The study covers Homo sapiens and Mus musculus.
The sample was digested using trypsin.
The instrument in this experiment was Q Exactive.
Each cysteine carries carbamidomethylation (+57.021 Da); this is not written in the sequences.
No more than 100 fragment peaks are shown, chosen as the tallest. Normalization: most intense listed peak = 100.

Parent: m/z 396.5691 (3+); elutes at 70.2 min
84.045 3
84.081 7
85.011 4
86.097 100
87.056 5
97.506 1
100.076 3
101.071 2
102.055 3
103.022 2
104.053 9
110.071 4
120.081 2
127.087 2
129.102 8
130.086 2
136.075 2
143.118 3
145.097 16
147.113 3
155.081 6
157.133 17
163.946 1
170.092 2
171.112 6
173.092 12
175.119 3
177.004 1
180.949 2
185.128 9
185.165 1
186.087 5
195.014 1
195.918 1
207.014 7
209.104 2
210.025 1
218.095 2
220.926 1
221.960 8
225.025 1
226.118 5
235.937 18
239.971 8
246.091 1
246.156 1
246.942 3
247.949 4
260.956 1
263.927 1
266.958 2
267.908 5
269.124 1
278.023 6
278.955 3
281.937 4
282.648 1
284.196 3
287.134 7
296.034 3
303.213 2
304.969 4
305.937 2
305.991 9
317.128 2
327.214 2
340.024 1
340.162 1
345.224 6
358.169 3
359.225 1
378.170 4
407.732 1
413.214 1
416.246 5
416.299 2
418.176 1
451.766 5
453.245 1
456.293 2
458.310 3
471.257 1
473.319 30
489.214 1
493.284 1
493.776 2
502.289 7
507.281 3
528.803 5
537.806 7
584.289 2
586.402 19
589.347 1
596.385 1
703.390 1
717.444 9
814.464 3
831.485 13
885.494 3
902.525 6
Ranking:
  IATANMLGIRK, 0.99
Mods: none; Precursor error: -0.1 ppm; Intensity explained: 68%; Protein match: Large ribosomal subunit protein uL16m (MRPL16, Q9NX20); Position in protein: 218-228; Organism: Homo sapiens; Order not fixed by the main ion series: none
What each peak is: 86.097 is imm. L/I, 473.319 is y4, 586.402 is y5, 157.133 is a2, 145.097 is int AT-CO, 831.485 is y7, 173.092 is int AT, 185.128 is b2, 717.444 is y6, 104.053 is imm. M, 129.102 is y1-H2O, 84.081 is imm. K-NH3, 502.289 is y9++, 537.806 is y10++, 287.134 is int TAN, 902.525 is y8, 171.112 is int LG, 155.081 is int AT-H2O, 451.766 is y8++, 87.056 is imm. N, 416.246 is y7++, 528.803 is y10-H2O++, 186.087 is int AN, 284.196 is int LGI, 814.464 is y7-NH3, 143.118 is int LG-CO, 885.494 is b9, 147.113 is y1, 358.169 is int ATAN, 303.213 is y2, 584.289 is b6-H2O, 493.776 is y9-NH3++, 416.299 is y3, 317.128 is int ANM, 218.095 is int NM-CO, 456.293 is y4-NH3, 130.086 is y1-NH3, 327.214 is int GIR, 453.245 is b5-H2O, 246.091 is int NM, 407.732 is y7-NH3++, 471.257 is b5, 359.225 is y6++, 269.124 is int TAN-H2O, 418.176 is int TANM, 493.284 is y9-H2O++